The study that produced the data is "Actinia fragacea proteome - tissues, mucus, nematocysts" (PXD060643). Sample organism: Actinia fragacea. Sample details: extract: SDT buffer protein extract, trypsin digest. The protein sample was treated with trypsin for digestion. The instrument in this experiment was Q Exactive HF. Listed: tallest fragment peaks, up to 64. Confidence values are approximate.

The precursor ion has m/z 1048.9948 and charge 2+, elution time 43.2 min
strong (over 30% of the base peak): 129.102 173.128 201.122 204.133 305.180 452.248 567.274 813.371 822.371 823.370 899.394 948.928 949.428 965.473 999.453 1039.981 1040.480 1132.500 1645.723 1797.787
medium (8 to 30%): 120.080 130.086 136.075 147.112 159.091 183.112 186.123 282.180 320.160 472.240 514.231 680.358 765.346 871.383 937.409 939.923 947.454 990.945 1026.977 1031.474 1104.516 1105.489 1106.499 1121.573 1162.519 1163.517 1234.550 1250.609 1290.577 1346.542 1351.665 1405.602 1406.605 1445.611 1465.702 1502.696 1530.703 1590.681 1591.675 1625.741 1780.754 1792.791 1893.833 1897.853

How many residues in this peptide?
Length: 19 residues.

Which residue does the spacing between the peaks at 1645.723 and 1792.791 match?
Gap of 147.068 observed, consistent with residue mass 147.068 for phenylalanine (F).

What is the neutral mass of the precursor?
2095.975 Da, which is the difference m/z − 1.00728 multiplied by 2.

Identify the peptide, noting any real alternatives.
VTVGDC[Carbamidomethyl]NTERPGMIDFTGK [firm, 99%]

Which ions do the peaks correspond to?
{"y1": 147.112, "y2": 204.133, "y3": 305.180, "y4": 452.248, "y5": 567.274, "y6": 680.358, "y9": 965.473, "y10": 1121.573, "y11": 1250.609, "y12": 1351.665, "y13": 1465.702, "y14": 1625.741, "y14++": 813.371, "y16": 1797.787, "y16++": 899.394, "y17++": 948.928, "y18++": 999.453, "b2": 201.122, "b5": 472.240, "b10": 1132.500, "b14": 1530.703, "b15": 1645.723, "b15++": 823.370, "b16": 1792.791, "b17": 1893.833, "y1-H2O": 129.102, "y1-NH3": 130.086, "y2-H2O": 186.123, "y9-H2O": 947.454, "y16-NH3": 1780.754, "y17-H2O++": 939.923, "y18-NH3++": 990.945, "b2-H2O": 183.112, "b3-H2O": 282.180, "a2": 173.128, "a14": 1502.696, "precursor-H2O++": 1039.981, "precursor-NH3++": 1040.480, "internal PGMID": 514.231, "imm(F)": 120.080, "y17++ isotope": 949.428}